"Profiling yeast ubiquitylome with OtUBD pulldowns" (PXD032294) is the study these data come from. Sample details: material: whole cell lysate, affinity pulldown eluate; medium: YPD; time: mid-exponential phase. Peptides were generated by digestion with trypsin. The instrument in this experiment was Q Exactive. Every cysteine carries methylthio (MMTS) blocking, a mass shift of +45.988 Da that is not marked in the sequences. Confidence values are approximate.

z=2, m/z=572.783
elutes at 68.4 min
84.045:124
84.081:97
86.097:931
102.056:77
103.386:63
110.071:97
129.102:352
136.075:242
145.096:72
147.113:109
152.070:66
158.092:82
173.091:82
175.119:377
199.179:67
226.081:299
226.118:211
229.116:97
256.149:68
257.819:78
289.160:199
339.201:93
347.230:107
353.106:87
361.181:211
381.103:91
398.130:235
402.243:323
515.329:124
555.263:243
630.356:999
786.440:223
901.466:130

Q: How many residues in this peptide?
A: 10 residues in total.

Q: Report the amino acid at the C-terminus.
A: It is arginine (R).

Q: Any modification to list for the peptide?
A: Nope.

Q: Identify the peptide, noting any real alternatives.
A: ENDGVDIINR
Conf.: very strong
Other possibilities: none close

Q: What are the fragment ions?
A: E-H2O immonium = 84.045; L/I immonium = 86.097; a1 = 102.056; y1-NH3 = 158.092; y1 = 175.119; b2-H2O = 226.081; internal-DI = 229.116; y2 = 289.160; b4-H2O = 398.130; y3 = 402.243; y4 = 515.329; y5 = 630.356; y7 = 786.440; y8 = 901.466